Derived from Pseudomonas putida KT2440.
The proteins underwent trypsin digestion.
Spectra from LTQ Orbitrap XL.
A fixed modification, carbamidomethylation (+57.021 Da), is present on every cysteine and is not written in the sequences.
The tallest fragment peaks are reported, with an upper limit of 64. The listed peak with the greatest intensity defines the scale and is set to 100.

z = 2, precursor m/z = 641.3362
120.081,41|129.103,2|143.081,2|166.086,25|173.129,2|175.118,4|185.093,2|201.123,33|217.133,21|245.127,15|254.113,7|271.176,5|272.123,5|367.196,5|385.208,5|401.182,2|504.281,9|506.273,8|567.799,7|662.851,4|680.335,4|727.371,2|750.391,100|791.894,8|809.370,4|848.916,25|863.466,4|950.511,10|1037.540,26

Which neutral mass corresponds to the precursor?
Neutral mass = 2 × (m/z − 1.00728) = 1280.658 Da.

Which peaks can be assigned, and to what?
y1 +R = 175.118 | y4 +PFS = 506.273 | y6 +PF = 750.391 | y7 +L = 863.466 | y8 +S = 950.511 | y9 +S = 1037.540 | y10^2 +P = 567.799 | b2 +FP = 245.127 | b4-H2O = 401.182 | a2 = 217.133 | int SL-CO = 173.129 | int PS = 185.093 | int SL = 201.123 | int PSS-H2O = 254.113 | int PSS = 272.123 | int PSSL = 385.208 | imm F = 120.081

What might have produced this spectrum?
#1 FPSSLPFPFSR, probability 0.99

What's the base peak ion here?
For m/z 750.391, the assignment is y6: the last 6 residues (PFPFSR), charge 1+.

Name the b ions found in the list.
b2.